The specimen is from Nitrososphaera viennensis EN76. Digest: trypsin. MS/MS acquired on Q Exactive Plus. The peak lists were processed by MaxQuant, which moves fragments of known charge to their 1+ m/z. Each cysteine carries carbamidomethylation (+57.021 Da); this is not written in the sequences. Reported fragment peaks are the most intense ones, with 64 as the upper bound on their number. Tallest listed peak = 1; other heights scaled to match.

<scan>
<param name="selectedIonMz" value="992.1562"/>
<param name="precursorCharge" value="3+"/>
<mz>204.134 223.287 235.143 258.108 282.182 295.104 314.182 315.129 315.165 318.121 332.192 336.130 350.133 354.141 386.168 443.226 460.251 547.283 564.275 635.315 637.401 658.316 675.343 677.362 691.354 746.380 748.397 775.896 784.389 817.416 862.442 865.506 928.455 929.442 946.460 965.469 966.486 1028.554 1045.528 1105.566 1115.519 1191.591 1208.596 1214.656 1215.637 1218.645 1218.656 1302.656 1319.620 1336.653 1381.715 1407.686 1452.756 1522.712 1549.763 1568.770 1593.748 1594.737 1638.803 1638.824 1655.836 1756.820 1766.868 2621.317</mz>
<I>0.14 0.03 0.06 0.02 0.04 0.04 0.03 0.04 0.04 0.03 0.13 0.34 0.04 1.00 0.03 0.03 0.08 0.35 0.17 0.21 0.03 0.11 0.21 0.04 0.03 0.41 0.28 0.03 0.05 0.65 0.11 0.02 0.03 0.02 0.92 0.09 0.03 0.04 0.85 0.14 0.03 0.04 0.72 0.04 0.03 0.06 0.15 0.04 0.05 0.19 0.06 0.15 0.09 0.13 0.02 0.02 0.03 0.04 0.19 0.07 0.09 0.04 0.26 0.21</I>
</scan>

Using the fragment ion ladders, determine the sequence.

The precursor has m/z 992.1562 and charge 3+, which gives a neutral mass of 2973.447 Da.

Starting from water plus a proton (19.018), the y series reads from the C-terminus:
y2 204.134: +185.116 = a gap that could be G + K
y3 332.192: +128.058 = Q
y4 460.251: +128.059 = Q
y5 547.283: +87.032 = S
y6 675.343: +128.060 = Q
y7 746.380: +71.037 = A
y8 817.416: +71.036 = A
y9 946.460: +129.044 = E
y10 1045.528: +99.068 = V
y11 1208.596: +163.068 = Y
y12 1336.653: +128.057 = Q
y13 1407.686: +71.033 = A
y14 1522.712: +115.026 = D
y15 1593.748: +71.036 = A
y16 1756.820: +163.072 = Y
y 2621.317: +864.497 = an unassigned stretch
How far from the last y ion to MH+? 353.14 = an unassigned stretch

Beginning at a proton (1.007), read the b ions from the N-terminus:
b 354.141: +353.134 = an unassigned stretch
b 564.275: +210.134 = a gap that could be L/I + P
b 635.315: +71.040 = A
b 748.397: +113.082 = L/I
b 862.442: +114.045 = N
b 1105.566: +243.124 = a gap that could be D + K, or R + S
b 1218.645: +113.079 = L/I
b 1381.715: +163.070 = Y
b 1452.756: +71.041 = A
b 1638.803: +186.047 = a gap that could be A + D, or E + G
b 1766.868: +128.065 = Q

The steps fix [gap 353.134][gap 210.134]ALN[gap 243.124]LYADAQYVEAAQSQQ[gap 185.116], where a mass stands for residues that they leave open. L is written for L/I.

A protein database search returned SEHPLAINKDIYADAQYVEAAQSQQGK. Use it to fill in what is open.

The gap of 353.134 is SEH, calculated 353.134.
The gap of 210.134 is PL, calculated 210.137.
The gap of 243.124 is KD, calculated 243.122.
The gap of 185.116 is GK, calculated 185.116.
Its calculated mass is 2973.447 Da, and the precursor gives 2973.447.

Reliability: very high, 99%
Peak assignments: y_2 (204.13) | int ADA (258.11) | int PLA (282.18) | y_3-H2O (314.18) | int DAQ (315.13) | y_3-NH3 (315.17) | y_3 (332.19) | b_3-H2O (336.13) | int YAD (350.13) | b_3 (354.14) | int ADAQ (386.17) | y_4-NH3 (443.23) | y_4 (460.25) | y_5 (547.28) | b_5 (564.28) | b_6 (635.32) | int PLAINK (637.40) | y_6-NH3 (658.32) | y_6 (675.34) | b_12++ (691.35) | y_7 (746.38) | b_7 (748.40) | b_14++ (784.39) | y_8 (817.42) | b_8 (862.44) | y_9-H2O (928.46) | y_9-NH3 (929.44) | y_9 (946.46) | b_17++ (965.47) | y_10 (1045.53) | b_10 (1105.57) | y_11 (1208.60) | b_11 (1218.65) | y_24-NH3++ (1302.66) | y_12-NH3 (1319.62) | y_12 (1336.65) | b_12 (1381.72) | y_13 (1407.69) | b_13 (1452.76) | y_14 (1522.71) | b_14-H2O (1549.76) | y_15 (1593.75) | b_15 (1638.80) | y_16 (1756.82) | b_16 (1766.87) | y_24 (2621.32)